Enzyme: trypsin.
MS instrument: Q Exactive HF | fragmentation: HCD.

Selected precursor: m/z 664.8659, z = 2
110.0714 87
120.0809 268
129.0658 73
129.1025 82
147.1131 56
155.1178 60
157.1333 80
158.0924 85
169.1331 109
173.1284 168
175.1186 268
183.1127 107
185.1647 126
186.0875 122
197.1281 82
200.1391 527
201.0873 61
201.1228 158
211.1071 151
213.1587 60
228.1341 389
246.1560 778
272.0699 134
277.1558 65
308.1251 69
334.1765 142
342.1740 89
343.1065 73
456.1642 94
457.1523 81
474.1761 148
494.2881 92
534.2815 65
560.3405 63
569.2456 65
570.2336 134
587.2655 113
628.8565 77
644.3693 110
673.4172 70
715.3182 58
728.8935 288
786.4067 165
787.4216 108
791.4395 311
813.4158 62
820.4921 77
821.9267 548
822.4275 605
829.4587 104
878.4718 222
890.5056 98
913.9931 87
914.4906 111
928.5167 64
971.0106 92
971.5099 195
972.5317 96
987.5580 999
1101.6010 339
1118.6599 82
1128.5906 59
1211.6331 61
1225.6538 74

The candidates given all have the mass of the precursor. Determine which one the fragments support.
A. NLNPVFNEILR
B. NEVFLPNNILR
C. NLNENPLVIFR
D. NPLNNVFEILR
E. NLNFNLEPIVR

A; NLNPVFNEILR. The number of matched b and y ions is 9 for A, 1 for B, 6 for C, 2 for D and 6 for E.

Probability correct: 99%
Peak annotations: Imm-F at 120.08 | y(1)-NH3 at 158.09 | y(1) at 175.12 | a(2) at 200.14 | b(2)-NH3 at 211.11 | b(2) at 228.13 | b(3) at 342.17 | y(8) 2+ at 494.29 | y(5) at 644.37 | y(6) at 791.44 | y(7) at 890.51 | y(8) at 987.56 | y(9) at 1101.60